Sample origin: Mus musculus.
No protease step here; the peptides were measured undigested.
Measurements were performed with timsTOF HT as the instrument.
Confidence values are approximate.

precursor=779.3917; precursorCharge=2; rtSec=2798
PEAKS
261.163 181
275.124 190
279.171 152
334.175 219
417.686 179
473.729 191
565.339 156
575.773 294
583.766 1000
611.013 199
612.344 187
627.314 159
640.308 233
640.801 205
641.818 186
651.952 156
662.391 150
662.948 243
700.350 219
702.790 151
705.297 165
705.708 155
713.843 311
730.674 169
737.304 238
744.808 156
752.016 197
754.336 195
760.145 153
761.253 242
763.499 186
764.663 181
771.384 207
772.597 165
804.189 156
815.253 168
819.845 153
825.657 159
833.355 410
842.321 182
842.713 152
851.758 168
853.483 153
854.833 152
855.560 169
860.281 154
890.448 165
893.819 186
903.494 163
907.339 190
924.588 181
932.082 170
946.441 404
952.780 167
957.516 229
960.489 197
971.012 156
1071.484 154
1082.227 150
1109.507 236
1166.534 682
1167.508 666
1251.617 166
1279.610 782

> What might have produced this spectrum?
* ERMGGSSGALYGLFL - 99%

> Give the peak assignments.
- y2, 279.17
- internal LYG, 334.18
- b10++, 473.73
- b12++, 583.77
- y5, 612.34
- b13++, 640.31
- b7, 705.30
- b14++, 713.84
- b9, 833.36
- y8, 853.48
- b10, 946.44
- b11, 1109.51
- b12, 1166.53
- a13, 1251.62
- b13, 1279.61

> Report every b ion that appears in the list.
b7, b9, b10, b11, b12, b13 and b14.

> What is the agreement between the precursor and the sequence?
Error +2.0 ppm vs. calculated m/z 779.3901.

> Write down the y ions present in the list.
y2, y5 and y8.